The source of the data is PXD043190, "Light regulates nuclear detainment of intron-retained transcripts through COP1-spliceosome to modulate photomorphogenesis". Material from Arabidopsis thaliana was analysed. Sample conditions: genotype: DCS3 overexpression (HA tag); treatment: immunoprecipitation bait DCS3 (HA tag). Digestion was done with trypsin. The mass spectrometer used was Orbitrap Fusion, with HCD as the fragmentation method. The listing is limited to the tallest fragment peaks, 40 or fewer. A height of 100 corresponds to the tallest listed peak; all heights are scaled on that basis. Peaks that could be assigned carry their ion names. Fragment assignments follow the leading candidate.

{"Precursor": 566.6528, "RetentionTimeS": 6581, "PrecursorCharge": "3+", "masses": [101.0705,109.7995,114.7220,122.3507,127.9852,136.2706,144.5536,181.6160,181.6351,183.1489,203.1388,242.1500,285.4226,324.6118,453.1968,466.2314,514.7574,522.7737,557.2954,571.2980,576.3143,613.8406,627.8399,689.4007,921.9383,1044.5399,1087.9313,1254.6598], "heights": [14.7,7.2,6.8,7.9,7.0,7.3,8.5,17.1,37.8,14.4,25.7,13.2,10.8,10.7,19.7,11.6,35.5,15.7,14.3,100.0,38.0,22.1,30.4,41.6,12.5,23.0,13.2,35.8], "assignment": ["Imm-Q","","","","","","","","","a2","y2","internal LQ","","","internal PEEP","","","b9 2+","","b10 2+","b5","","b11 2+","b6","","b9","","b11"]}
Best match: IPEVHIPEEPILQLA
P(correct): 65%
Lower-ranked matches: IPEVHIPEEPLLQLA (prob. 25%)
The I/L forms fit the peaks equally well.
Precursor neutral mass: 1696.937 Da